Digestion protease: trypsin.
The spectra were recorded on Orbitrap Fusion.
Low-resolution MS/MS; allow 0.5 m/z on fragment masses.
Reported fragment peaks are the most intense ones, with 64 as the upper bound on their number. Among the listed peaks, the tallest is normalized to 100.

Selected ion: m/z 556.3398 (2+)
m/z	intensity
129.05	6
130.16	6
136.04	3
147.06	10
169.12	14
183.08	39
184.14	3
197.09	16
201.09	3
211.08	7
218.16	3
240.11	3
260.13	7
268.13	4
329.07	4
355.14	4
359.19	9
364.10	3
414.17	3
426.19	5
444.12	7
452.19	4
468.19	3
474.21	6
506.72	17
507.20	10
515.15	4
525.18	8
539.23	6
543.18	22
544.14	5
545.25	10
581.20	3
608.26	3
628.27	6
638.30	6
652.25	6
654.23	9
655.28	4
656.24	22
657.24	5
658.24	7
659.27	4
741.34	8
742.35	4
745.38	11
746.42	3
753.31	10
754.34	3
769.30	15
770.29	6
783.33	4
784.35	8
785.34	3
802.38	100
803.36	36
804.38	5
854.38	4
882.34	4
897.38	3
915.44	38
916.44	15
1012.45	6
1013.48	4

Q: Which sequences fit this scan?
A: VPIGSLADVLK
Confidence: 0.99

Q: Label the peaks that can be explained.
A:
- 802.38: y8
- 915.44: y9
- 803.36: y8 13C
- 506.72: y10^2
- 197.09: b2
- 916.44: y9 13C
- 169.12: a2
- 745.38: y7
- 545.25: y5
- 147.06: y1
- 753.31: b8
- 359.19: y3
- 784.35: y8-H2O
- 658.24: y6
- 260.13: y2
- 1012.45: y10
- 474.21: y4
- 129.05: y1-H2O
- 638.30: b7
- 426.19: a5
- 659.27: y6 13C
- 1013.48: y10 13C
- 746.42: y7 13C
- 754.34: b8 13C
- 897.38: y9-H2O

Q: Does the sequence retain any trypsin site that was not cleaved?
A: No missed cleavages.

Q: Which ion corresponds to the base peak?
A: m/z 802.38 represents y8, namely the last 8 residues (GSLADVLK), charge 1+.

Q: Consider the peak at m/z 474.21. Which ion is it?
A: Peak m/z 474.21 -> y4: the last 4 residues (DVLK), charge 1+.

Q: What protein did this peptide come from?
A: Histidine--tRNA ligase (hisS, Q117Y8), residues 448 to 458.